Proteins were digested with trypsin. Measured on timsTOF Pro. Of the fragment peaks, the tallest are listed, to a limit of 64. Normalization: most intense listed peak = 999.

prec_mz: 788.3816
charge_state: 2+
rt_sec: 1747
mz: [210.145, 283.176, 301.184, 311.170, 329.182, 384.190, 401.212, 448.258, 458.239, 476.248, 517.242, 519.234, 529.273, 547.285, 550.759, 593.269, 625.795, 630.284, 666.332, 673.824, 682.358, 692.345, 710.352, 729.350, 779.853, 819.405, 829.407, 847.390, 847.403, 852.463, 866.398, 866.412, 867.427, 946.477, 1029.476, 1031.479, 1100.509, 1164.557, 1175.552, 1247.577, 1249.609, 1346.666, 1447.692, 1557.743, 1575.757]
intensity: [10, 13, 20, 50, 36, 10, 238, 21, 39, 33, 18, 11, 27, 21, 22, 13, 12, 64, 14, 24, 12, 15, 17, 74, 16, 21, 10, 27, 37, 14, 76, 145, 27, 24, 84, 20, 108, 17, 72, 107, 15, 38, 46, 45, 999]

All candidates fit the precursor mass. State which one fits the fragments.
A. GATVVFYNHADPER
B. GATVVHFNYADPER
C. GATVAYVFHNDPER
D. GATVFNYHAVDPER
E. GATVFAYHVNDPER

Option E.

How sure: very high
Peak identities: 401.212 (y3); 630.284 (y5); 729.350 (y6); 866.412 (y7); 1029.476 (y8); 1100.509 (y9); 550.759 (y9(2+)); 1247.577 (y10); 1346.666 (y11); 673.824 (y11(2+)); 1447.692 (y12); 329.182 (b4); 476.248 (b5); 547.285 (b6); 710.352 (b7); 847.403 (b8); 946.477 (b9); 1175.552 (b11); 384.190 (y3-NH3); 311.170 (b4-H2O); 458.239 (b5-H2O); 529.273 (b6-H2O); 692.345 (b7-H2O); 829.407 (b8-H2O); 301.184 (a4); 448.258 (a5); 682.358 (a7); 1575.757 (prec); 519.234 (int(FAYH))